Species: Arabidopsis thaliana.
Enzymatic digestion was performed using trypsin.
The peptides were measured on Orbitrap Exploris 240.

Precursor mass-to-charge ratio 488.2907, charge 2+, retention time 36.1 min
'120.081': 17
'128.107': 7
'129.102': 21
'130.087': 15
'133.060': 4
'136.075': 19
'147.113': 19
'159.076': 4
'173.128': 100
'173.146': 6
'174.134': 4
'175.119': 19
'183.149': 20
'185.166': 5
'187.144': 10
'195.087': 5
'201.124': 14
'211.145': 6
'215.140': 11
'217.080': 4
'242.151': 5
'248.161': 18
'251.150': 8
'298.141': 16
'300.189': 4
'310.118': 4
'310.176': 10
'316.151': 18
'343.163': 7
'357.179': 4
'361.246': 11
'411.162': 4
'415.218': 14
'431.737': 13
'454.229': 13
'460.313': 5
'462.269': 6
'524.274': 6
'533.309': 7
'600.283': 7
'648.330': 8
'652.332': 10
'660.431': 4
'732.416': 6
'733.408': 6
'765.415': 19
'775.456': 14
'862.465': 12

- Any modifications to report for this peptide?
  Modifications to report: none.

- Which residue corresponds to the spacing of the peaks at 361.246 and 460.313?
  Gap 99.067: valine (V), residue mass 99.068.

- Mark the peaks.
  a2 (173.128), y1-H2O (129.102), y1 (147.113), y2 (248.161), b3 (316.151), b3-H2O (298.141), y1-NH3 (130.087), internal DSLV (415.218), b2 (201.124), y7 (775.456), internal IT (215.140), y3 (361.246), internal IT-CO (187.144), y4 (460.313), y6 (660.431), a2 isotope (174.134)

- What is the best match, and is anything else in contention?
  SIDSLVITK
P(correct): 99%
Next best: -

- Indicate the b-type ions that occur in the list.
  b2 and b3.